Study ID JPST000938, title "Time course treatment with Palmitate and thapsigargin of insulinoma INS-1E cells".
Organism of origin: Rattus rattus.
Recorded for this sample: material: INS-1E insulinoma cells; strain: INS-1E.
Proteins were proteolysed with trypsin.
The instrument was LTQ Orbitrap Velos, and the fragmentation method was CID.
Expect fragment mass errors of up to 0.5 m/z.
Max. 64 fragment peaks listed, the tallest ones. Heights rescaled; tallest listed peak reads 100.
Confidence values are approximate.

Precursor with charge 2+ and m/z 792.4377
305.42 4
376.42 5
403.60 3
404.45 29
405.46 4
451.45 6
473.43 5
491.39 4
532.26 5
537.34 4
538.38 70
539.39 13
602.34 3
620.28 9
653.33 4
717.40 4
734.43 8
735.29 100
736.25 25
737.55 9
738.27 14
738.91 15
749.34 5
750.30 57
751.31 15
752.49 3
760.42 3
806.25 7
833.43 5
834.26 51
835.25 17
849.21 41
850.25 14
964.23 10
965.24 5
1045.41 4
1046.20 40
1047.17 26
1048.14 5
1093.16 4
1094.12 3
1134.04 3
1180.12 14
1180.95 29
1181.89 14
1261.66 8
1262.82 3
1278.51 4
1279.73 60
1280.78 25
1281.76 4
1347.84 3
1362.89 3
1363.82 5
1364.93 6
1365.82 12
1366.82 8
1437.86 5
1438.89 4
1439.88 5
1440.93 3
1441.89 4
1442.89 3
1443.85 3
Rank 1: [iTRAQ8plex]-VSEDVPDSK[iTRAQ8plex]
Estimated confidence: 99%
PTMs: an iTRAQ 8-plex tag on the N-terminus and an iTRAQ 8-plex tag on K9; Formula: C54[13C]14H114N16[15N]2O24; Precursor mass error: -3.5 ppm; Cleavages seen: 7 of 8; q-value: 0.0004; Order not fixed by the main ion series: S8-K9
Ion assignments:
404.45  b1
405.46  b1 13C
491.39  b2
538.38  y2
539.39  y2 13C
602.34  b3-H2O
620.28  b3
653.33  y3
717.40  b4-H2O
735.29  b4
736.25  b4 13C
750.30  y4
751.31  y4 13C
806.25  a5
834.26  b5
835.25  b5 13C
849.21  y5
850.25  y5 13C
964.23  y6
965.24  y6 13C
1046.20  b7
1047.17  b7 13C